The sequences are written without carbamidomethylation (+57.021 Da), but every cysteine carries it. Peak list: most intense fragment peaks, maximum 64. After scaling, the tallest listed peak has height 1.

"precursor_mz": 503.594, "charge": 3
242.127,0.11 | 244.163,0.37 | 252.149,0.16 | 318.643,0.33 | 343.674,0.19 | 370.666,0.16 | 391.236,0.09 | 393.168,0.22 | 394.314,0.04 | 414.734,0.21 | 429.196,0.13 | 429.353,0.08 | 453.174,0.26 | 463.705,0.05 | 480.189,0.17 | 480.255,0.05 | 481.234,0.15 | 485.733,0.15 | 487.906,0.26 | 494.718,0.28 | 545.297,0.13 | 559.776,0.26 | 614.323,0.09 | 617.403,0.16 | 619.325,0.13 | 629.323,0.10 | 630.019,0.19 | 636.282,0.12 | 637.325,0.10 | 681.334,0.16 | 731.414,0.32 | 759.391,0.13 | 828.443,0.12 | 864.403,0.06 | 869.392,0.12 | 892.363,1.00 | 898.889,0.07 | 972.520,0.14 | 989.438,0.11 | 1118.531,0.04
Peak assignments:
244.163  y(2)
391.236  y(3)
414.734  y(7)-NH3++
494.718  b(8)-NH3++
559.776  b(9)++
617.403  y(5)
892.363  b(7)
1118.531  b(9)
Likeliest peptide: HIHM(+15.99)ENNILFPK (confidence 0.90)
Monoisotopic mass: 1507.7606 Da; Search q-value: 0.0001; Order not shown by the fragments: H1-N7, P11-K12

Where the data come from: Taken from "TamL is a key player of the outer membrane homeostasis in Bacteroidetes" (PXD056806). Origin (species): Flavobacterium johnsoniae. Recorded for this sample: medium: CYE medium. The protease here was trypsin. Mass spectrometer used: timsTOF Pro.